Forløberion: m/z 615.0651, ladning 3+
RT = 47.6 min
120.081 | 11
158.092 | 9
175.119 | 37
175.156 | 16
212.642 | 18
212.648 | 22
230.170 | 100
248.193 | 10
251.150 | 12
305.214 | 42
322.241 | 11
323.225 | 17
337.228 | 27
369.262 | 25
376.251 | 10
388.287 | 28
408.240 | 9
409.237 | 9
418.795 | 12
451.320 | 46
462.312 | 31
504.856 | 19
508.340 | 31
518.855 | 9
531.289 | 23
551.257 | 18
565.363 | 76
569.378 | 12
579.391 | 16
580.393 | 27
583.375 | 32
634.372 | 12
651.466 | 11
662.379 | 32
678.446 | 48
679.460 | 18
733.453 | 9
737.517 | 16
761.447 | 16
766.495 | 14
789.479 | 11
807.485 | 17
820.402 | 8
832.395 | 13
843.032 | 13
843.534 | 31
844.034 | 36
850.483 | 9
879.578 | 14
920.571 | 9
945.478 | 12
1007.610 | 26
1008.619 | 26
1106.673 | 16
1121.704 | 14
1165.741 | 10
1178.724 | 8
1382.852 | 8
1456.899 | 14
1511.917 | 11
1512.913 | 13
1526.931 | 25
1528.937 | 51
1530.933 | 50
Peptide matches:
1. (tmtpro)-K(tmtpro)VSLELGGK(tmtpro) [99%]
Modifications: a TMTpro tag on the N-terminus, a TMTpro tag on K1 and a TMTpro tag on K9 | Precursor error: -1.4 ppm | Bond coverage: 8 of 8 | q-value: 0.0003 | Observed mass: 1842.173 Da | Order taken from the database: none
Assigned peaks:
* 565.363 = y3
* 678.446 = y4
* 451.320 = y1
* 305.214 = tag ion
* 583.375 = b5^2
* 508.340 = y2
* 462.312 = b3^2
* 1008.619 = y7+i
* 1007.610 = y7
* 369.262 = b1^2
* 807.485 = y5
* 1106.673 = y8
* 737.517 = b1
* 418.795 = b2^2
* 789.479 = y5-H2O
* 1165.741 = b5
* 920.571 = y6
* 518.855 = b4^2

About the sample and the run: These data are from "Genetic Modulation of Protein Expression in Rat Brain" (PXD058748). Sampled organism(s): Rattus norvegicus. Sample details: material: whole brain. The protein sample was treated with trypsin for digestion. MS instrument: Orbitrap Fusion | fragmentation: HCD.